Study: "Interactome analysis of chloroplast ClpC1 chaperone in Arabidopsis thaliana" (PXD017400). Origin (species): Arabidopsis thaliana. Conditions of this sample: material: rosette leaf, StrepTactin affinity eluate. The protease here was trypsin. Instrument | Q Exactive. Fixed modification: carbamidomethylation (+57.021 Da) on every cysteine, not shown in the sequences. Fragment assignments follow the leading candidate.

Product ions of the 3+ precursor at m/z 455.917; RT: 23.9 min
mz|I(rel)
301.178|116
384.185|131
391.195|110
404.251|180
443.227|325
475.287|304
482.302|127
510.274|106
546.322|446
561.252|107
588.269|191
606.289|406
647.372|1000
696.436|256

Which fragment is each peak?
internal-LNY at 391.195; y4 at 404.251; b4 at 443.227; y5 at 475.287; y10-18(2+) at 510.274; y6 at 546.322; b5-18 at 588.269; b5 at 606.289; y7 at 647.372

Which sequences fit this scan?
NTLNYLTAASAVK [confident]

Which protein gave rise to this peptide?
(thale cress) hypothetical protein (At1g75460, A0A178W5M9), residues 259 to 271; number of other genes with the same peptide: 2.